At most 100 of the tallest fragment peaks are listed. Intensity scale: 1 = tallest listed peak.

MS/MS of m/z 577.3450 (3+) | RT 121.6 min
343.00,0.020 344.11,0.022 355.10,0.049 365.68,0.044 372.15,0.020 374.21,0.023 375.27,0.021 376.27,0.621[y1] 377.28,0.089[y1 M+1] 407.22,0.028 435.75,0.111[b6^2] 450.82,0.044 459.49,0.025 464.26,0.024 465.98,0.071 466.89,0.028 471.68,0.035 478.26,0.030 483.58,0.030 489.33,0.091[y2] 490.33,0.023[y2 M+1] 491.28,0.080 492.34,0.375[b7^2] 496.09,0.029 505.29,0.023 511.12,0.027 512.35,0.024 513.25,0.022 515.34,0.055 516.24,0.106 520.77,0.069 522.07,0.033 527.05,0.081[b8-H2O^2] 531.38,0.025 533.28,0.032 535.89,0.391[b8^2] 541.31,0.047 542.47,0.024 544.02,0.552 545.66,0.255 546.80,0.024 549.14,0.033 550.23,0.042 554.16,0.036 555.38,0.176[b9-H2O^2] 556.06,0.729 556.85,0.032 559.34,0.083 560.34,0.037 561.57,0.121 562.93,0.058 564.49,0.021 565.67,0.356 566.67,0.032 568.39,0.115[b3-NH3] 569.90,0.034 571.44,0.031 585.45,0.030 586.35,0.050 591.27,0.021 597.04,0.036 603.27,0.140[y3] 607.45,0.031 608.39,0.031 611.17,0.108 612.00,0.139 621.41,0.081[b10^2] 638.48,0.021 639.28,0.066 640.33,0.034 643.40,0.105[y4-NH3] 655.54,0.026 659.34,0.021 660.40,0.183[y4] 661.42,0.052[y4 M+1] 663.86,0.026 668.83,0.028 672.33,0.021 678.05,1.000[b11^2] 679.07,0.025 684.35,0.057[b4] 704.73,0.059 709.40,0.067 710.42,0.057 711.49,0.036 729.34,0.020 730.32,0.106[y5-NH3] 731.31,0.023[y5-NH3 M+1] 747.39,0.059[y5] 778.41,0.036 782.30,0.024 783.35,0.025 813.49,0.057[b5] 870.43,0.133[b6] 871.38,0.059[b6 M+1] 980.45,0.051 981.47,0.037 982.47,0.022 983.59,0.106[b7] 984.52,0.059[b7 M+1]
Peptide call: (tmt)-QVQVEGLSGNIK(tmt)
Confidence: very strong
Chemical formula: C70[13C]8H134N18[15N]2O23
Theoretical neutral mass: 1729.0140 Da
Precursor mass error: -0.5 ppm
Explained intensity: 48%
Bonds covered: 8 of 11
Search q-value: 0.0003
Protein match: Glutamate receptor 2 (Gria2, P23819)
Location: 350-361
Order not fixed by the main ion series: Q1-V4

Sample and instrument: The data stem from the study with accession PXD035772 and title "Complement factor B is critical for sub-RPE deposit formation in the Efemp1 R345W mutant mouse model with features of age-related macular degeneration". The sample material stems from Mus musculus. The protease here was trypsin. MS/MS on Orbitrap Fusion Lumos, fragmentation by CID. The fragment scans are low resolution (about ±0.5 m/z).